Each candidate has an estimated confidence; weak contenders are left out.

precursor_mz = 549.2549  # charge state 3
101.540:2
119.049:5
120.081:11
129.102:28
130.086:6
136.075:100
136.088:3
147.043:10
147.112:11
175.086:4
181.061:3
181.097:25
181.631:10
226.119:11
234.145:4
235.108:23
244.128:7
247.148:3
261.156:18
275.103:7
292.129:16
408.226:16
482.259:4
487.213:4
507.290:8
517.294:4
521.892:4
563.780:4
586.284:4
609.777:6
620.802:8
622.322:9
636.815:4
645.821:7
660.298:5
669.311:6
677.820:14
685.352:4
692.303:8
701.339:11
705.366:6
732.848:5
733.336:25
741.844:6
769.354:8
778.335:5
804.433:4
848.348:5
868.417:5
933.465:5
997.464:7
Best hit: YQNDKEVM[Oxidation]DVFNK 99%
Elemental formula: C71H108N18O25S; Theoretical neutral mass: 1644.7454 Da; Share of listed intensity explained: 66%; Backbone bonds with an ion: 11 of 12; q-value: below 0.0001; Observed mass: 1644.743 Da
Assigned peaks: imm. F = 120.08, y1-18 = 129.10, y1-17 = 130.09, imm. Y = 136.08, y1 = 147.11, y2-17 = 244.13, y2 = 261.16, b2-17 = 275.10, b2 = 292.13, y3 = 408.23, int. NDKE = 487.21, y4 = 507.29, y10^2+ = 620.80, y5 = 622.32, y11-64^2+ = 645.82, y11-17^2+ = 669.31, y11^2+ = 677.82, y12-18^2+ = 732.85, y12-17^2+ = 733.34, y12^2+ = 741.84, y6 = 769.35, b6 = 778.34, y7 = 868.42, y8-64 = 933.47, y8 = 997.46

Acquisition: Species: Arabidopsis thaliana. The sample: genotype: DCS1 overexpression (YFP tag); treatment: immunoprecipitation bait DCS1 (YFP tag). Protein digestion was performed with trypsin. Spectra were acquired by HCD fragmentation; the instrument was Orbitrap Fusion.